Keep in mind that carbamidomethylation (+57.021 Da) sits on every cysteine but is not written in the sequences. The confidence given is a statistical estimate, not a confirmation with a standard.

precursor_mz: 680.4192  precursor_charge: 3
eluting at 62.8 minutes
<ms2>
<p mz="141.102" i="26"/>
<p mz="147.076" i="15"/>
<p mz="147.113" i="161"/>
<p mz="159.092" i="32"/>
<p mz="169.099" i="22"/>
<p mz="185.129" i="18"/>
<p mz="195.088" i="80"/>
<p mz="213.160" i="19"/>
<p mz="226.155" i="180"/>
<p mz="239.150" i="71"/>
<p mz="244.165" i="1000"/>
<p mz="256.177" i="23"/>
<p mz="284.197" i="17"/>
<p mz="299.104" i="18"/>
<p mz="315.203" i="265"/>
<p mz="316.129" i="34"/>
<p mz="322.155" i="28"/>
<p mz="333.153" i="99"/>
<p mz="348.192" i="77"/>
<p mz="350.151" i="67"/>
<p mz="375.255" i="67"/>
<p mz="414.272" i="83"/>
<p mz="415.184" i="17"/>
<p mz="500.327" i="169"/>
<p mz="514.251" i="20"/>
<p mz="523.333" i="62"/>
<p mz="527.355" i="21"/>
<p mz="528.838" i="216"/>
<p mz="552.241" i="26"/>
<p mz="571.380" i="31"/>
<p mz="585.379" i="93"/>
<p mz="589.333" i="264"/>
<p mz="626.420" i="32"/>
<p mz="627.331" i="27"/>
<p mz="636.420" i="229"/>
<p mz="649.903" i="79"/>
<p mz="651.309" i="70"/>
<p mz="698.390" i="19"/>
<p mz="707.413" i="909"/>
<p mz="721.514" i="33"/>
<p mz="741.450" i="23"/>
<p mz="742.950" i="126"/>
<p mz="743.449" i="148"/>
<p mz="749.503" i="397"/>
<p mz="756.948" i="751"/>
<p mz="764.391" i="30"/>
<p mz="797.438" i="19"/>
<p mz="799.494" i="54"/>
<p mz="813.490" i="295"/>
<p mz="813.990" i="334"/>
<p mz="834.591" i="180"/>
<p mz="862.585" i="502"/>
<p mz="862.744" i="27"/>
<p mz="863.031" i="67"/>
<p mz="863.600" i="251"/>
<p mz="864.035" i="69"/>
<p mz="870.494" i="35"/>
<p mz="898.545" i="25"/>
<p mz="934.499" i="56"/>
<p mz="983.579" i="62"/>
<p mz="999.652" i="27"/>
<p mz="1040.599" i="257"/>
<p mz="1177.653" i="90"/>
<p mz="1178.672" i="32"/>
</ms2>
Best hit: VRAPVLLIHGLEDVIVAPK
How sure: 99%
Close rivals: -
PTMs: none; Molecular formula: C95H163N25O24; Explained intensity: 84%; Cleavages seen: 15 of 18; Species: Caulobacter vibrioides; Measured neutral mass: 2038.236 Da; Order not shown by the fragments: V1-R2, A3-V5
Annotation:
ion	m/z
internal AP-CO	141.10
y(1)	147.11
internal AP	169.10
internal HG	195.09
internal VL	213.16
y(2)-H2O	226.16
b(2)-NH3	239.15
y(2)	244.17
b(2)	256.18
internal IVA	284.20
y(3)	315.20
b(7)^2	375.26
y(4)	414.27
internal GLED	415.18
b(9)^2	500.33
b(5)	523.33
y(5)	527.36
b(10)^2	528.84
b(11)^2	585.38
y(11)^2	589.33
y(6)	626.42
b(6)	636.42
b(12)^2	649.90
b(13)^2	707.41
y(7)	741.45
b(7)	749.50
b(14)^2	756.95
y(15)-H2O^2	799.49
b(15)^2	813.49
b(15)^2+i	813.99
a(8)	834.59
b(8)	862.59
b(16)^2	863.03
y(8)	870.49
b(17)^2	898.55
y(9)	983.58
b(9)	999.65
y(10)	1040.60
y(11)	1177.65

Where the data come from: The specimen is from Caulobacter vibrioides. The protease here was trypsin. MS/MS on Q Exactive Plus, fragmentation by HCD.